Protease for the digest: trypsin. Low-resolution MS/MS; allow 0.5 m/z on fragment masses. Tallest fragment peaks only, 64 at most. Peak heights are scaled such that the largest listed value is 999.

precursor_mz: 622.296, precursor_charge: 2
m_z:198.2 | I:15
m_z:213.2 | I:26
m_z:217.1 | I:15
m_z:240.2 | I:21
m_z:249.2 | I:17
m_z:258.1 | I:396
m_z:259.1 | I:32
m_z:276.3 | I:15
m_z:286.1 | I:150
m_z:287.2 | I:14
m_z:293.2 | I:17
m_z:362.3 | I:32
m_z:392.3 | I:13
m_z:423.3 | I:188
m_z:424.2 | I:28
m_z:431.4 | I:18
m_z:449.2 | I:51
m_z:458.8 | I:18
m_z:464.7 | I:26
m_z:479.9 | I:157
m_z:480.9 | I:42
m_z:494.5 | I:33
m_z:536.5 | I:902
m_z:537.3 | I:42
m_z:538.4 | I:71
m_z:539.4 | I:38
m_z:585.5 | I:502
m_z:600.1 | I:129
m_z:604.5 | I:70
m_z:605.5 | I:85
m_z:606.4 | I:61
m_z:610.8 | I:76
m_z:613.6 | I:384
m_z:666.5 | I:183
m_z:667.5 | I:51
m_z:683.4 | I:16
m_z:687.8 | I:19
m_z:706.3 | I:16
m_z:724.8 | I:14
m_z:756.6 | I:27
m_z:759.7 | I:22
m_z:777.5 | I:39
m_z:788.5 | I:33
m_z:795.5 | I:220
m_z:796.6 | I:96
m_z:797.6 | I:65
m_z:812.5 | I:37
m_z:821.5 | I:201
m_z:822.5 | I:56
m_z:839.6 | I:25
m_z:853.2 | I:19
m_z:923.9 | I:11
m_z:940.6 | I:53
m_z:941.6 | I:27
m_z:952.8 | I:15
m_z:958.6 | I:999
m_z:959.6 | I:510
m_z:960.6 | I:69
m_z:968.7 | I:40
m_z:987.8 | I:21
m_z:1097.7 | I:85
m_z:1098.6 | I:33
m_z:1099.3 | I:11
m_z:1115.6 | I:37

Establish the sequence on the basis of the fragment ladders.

Since the precursor at m/z 622.296 has charge 2+, its neutral mass is 1242.577 Da.

The y series is read from the C-terminus and starts from water plus a proton (19.018):
y2 276.3: +257.3 = perhaps A + W, or C(+57.02) + P, or E + K/Q, or R + T (order unknown)
y3 423.3: +147.0 = F
y4 538.4: +115.1 = D
y5 666.5: +128.1 = K/Q
y6 795.5: +129.0 = E
y7 958.6: +163.1 = Y
Step from the final y ion to the whole peptide (MH+): 285.0 = perhaps E + R, or V + W (order unknown)

b ladder, read from the N-terminal end, beginning with a proton (1.007):
b2 286.1: +285.1 = perhaps E + R, or V + W (order unknown)
b3 449.2: +163.1 = Y
b? 821.5: +372.3 = a mass that would fit W + W
b? 968.7: +147.2 = F
b? 1097.7: +129.0 = E
How far from the last b ion to MH+ minus water? 127.9 = K/Q

Sequence with mass gaps: <285.1>YE(K/Q)DFE(K/Q).

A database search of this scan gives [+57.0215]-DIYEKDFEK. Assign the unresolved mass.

Gap 285.1 -> [+57.0215]-DI (285.132)
The peptide's calculated mass is 1242.577 Da.

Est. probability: 0.85
Matched peaks: 258.1 [a2] | 276.3 [y2] | 286.1 [b2] | 423.3 [y3] | 424.2 [y3 13C] | 449.2 [b3] | 479.9 [y7++] | 536.5 [y8++] | 538.4 [y4] | 613.6 [prec-H2O++] | 666.5 [y5] | 667.5 [y5 13C] | 777.5 [y6-H2O] | 795.5 [y6] | 796.6 [y6 13C] | 821.5 [b6] | 822.5 [b6 13C] | 958.6 [y7] | 959.6 [y7 13C] | 968.7 [b7] | 1097.7 [b8] | 1098.6 [b8 13C]